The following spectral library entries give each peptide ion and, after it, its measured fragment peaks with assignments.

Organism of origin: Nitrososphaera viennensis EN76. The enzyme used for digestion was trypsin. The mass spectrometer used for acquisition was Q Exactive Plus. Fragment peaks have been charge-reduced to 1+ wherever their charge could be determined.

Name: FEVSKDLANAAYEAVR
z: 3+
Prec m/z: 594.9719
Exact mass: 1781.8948
129.10, 0.25; 136.08, 0.28 imm(Y); 155.08, 0.02; 158.09, 0.07 y1-NH3; 171.11, 0.02 int AV;
175.12, 0.19 y1; 183.15, 0.02; 186.09, 0.14; 201.12, 0.05 int EV-CO; 207.11, 0.06;
216.13, 0.12 int SK; 229.12, 0.03 int EV; 249.12, 0.74 a2; 257.13, 0.04 int ANA; 257.16, 0.03 y2-NH3;
265.12, 0.02 int YE-CO; 274.19, 0.02 y2; 277.12, 0.75 b2; 293.11, 0.05 int YE; 313.15, 0.02 int SKD-H2O;
319.17, 0.05 y5 2+; 328.20, 0.03 y3-NH3; 331.16, 0.07 int SKD; 345.22, 0.28 y3; 356.07, 0.01;
357.07, 0.03; 364.15, 0.04 int AYE; 376.19, 0.05 b3; 401.15, 0.02; 430.23, 0.05 int VSKD;
456.26, 0.03 y4-H2O; 459.25, 0.05; 463.22, 0.02 b4; 474.27, 0.42 y4; 494.24, 0.04 b9-NH3 2+;
502.76, 0.03 b9 2+; 515.28, 0.02; 538.27, 0.02 b10 2+; 543.32, 0.02; 546.29, 0.05;
612.30, 0.03; 614.35, 0.02; 620.31, 0.02 y5-NH3; 629.33, 0.02; 637.33, 1.00 y5;
660.85, 0.04 y12 2+; 704.37, 0.05 y13 2+; 706.34, 0.02 b6; 708.37, 0.67 y6; 711.36, 0.02;
728.39, 0.04; 756.43, 0.12; 779.40, 0.29 y7; 819.43, 0.02; 890.46, 0.09 b8;
891.45, 0.02; 893.45, 0.33 y8; 964.49, 0.18 y9; 1004.50, 0.03 b9; 1077.59, 0.08;
1078.57, 0.01; 1192.61, 0.12 y11; 1506.79, 0.10 y14; 2395.27, 0.07
Match confidence: 99%

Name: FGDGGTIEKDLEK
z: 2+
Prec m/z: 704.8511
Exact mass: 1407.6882
120.08, 1.00 imm(F); 129.10, 0.27 y1-H2O; 130.09, 0.18 y1-NH3; 147.11, 0.47 y1; 177.10, 0.13 a2;
183.15, 0.03; 184.00, 0.02; 205.10, 0.21 b2; 220.84, 0.02; 240.13, 0.04;
258.14, 0.16 y2-H2O; 262.32, 0.02; 276.16, 0.11 y2; 277.77, 0.02; 320.12, 0.10 b3;
389.24, 0.11 y3; 486.26, 0.03 y4-H2O; 504.27, 0.07 y4; 517.20, 0.09 b6-H2O; 536.28, 0.03 y10-H2O 2+;
545.29, 0.05 y10 2+; 602.81, 0.17 y11 2+; 631.32, 0.12 y12 2+; 632.36, 0.12 y5; 685.71, 0.04;
761.40, 0.16 y6; 874.49, 0.20 y7; 886.33, 0.02; 975.53, 0.14 y8; 1020.47, 0.07 b10;
1032.56, 0.05 y9; 1089.57, 0.13 y10; 1090.56, 0.04; 1133.54, 0.03 b11; 1204.60, 0.07 y11;
1261.61, 0.04 y12; 1262.60, 0.09 b12
Match confidence: 99%

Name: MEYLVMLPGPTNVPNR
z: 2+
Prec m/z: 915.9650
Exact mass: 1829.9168
129.10, 0.04; 133.04, 0.01; 136.08, 0.03 imm(Y); 175.12, 0.01 y1; 178.06, 0.02;
213.16, 0.01 int LV; 231.12, 0.02 int VM; 233.10, 0.02 a2; 245.13, 0.01 int ML; 249.16, 0.02 int YL-CO;
261.09, 0.13 b2; 277.15, 0.03 int YL; 289.10, 0.02; 293.11, 0.02 int EY; 344.20, 0.02 int LVM;
367.20, 0.01; 374.17, 0.01; 376.22, 0.03 int YLV; 386.21, 0.08 y3; 388.19, 0.01 int EYL-H2O;
404.12, 0.03; 406.20, 0.03 int EYL; 424.15, 0.19 b3; 473.24, 0.01; 485.28, 0.01 y4;
487.25, 0.02; 505.27, 0.03; 509.24, 0.03 a4; 523.22, 0.01; 537.24, 0.08 b4;
543.28, 0.01; 566.29, 0.03 int PGPTNV; 575.25, 0.01; 591.28, 0.02; 605.30, 0.01;
608.31, 0.02 a5; 618.29, 0.01 b5-H2O; 636.31, 0.09 b5; 650.32, 0.01; 668.28, 0.03;
674.32, 0.01; 704.37, 0.02; 739.35, 0.01 a6; 749.40, 0.01; 767.34, 0.05 b6;
781.37, 0.01; 797.43, 0.02 y7; 854.45, 0.04 y8; 934.48, 0.03 y9-NH3; 951.50, 1.00 y9;
1064.58, 0.17 y10; 1195.63, 0.24 y11; 1257.60, 0.01; 1294.69, 0.09 y12; 1328.64, 0.02 b12-H2O;
1407.79, 0.02 y13
Match confidence: 99%